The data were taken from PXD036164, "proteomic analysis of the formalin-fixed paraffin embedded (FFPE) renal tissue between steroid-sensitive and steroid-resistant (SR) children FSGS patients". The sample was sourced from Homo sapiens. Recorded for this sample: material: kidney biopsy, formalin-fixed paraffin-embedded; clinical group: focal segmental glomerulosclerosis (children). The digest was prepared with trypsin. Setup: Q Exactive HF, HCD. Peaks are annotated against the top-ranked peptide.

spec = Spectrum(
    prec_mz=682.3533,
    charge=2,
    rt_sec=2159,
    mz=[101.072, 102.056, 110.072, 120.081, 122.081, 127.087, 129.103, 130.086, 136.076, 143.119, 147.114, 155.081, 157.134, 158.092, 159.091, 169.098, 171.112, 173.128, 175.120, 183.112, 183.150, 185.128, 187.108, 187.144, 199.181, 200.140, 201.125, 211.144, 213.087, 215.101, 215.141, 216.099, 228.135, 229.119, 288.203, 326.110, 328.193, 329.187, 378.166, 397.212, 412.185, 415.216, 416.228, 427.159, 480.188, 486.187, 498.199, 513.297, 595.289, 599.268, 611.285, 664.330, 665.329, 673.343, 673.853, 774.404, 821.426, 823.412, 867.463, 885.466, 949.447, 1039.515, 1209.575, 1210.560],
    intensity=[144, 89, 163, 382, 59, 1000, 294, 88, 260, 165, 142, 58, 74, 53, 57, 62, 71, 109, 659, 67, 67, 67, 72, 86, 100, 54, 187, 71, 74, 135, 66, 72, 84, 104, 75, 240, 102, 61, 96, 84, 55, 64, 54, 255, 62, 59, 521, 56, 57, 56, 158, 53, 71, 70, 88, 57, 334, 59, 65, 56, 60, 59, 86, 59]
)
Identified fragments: 175.120 y1 +R; 326.110 y2 +C[Trioxidation]; 427.159 y3 +T; 498.199 y4 +A; 611.285 y5 +I; 821.426 y7 +PL; 215.101 b2 +VD; 328.193 b3 +L; 415.216 b4 +S; 158.092 y1-NH3; 480.188 y4-H2O; 397.212 b4-H2O; 187.108 a2; 673.343 precursor-H2O²⁺; 101.072 imm. Q
Interpretation: VDLSQPLIATC[Trioxidation]R
Reliability: strong, 90%
Elemental formula: C56H98N16O21S
Calculated mass: 1362.6813 Da
Intensity explained: 35%
Bond coverage: 9 of 11
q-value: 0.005
From protein: Thiosulfate sulfurtransferase (TST, Q16762)
Species: Homo sapiens
Neutral mass: 1362.692 Da
Order taken from the database: V1-D2, P6-L7